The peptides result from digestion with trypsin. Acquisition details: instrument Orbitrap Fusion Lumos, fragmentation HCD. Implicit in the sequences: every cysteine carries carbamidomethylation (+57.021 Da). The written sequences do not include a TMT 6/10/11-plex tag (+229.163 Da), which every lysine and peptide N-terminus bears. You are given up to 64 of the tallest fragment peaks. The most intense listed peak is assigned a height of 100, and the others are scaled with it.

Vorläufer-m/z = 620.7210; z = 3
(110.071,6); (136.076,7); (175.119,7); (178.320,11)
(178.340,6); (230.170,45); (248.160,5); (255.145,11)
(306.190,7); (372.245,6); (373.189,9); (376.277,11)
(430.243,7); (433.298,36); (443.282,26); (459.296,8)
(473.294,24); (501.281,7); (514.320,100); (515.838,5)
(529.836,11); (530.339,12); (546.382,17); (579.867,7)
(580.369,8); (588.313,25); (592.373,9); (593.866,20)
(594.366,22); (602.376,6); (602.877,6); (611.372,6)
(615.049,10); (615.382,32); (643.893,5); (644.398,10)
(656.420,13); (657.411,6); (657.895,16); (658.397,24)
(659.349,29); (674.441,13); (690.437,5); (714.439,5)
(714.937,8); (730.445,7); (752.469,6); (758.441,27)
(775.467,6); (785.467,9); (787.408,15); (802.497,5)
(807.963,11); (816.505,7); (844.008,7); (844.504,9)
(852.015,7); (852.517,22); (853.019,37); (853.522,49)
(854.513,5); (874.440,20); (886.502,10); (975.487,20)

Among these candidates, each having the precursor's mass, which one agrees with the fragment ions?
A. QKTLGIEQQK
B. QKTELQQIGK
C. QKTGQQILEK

B - QKTELQQIGK.

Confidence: 99%
Peak labels: 230.170 cleaved tag | 376.277 y1+ | 433.298 y2+ | 473.294 b4++ | 529.836 b5++ | 530.339 b5++ isotope | 546.382 y3+ | 593.866 b6++ | 594.366 b6++ isotope | 615.049 precursor-NH3+++ | 657.411 y4-NH3+ | 657.895 b7++ | 658.397 b7++ isotope | 674.441 y4+ | 714.439 b8++ | 714.937 b8++ isotope | 785.467 y5-NH3+ | 802.497 y5+